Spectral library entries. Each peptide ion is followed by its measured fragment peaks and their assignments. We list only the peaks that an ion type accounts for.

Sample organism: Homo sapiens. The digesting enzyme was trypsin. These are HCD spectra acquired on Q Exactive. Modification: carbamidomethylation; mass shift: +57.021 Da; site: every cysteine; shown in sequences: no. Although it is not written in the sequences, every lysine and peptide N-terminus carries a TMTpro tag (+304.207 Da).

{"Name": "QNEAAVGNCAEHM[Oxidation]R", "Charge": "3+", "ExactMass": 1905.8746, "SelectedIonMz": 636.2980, "ms2": {"926.389": [1000, "y8-CH4SO"], "676.358": [976, "b3"], "547.316": [886, "b2"], "818.432": [824, "b5"], "433.273": [773, "b1"], "747.395": [749, "b4"], "102.055": [509, "imm E"], "1025.460": [303, "y9-CH4SO"], "395.215": [273, "y3-CH4SO"], "755.325": [246, "y6-CH4SO"], "175.119": [236, "y1"], "1096.496": [232, "y10-CH4SO"], "595.294": [225, "y5-CH4SO"], "110.072": [219, "imm H"], "869.368": [210, "y7-CH4SO"], "524.257": [180, "y4-CH4SO"], "305.214": [160, "tag ion"], "244.093": [156, "internal NE"], "990.390": [155, "y8"], "648.365": [142, "a3"], "258.156": [128, "y2-CH4SO"], "790.435": [124, "a5"], "459.212": [119, "y3"], "322.155": [104, "y2"], "917.500": [104, "b6"], "226.082": [103, "internal NE-H2O"], "719.401": [88, "a4"], "819.323": [83, "y6"], "588.255": [76, "y4"], "730.369": [76, "b4-NH3"], "172.072": [76, "internal GN"], "519.321": [75, "a2"], "405.278": [67, "a1"], "267.109": [67, "internal EH"], "659.291": [66, "y5"], "1167.531": [65, "y11-CH4SO"], "495.697": [63, "y8++"], "973.355": [63, "y8-NH3"], "157.097": [58, "internal VG"], "801.405": [57, "b5-NH3"], "158.092": [57, "y1-NH3"]}}
Chance of being right: 99%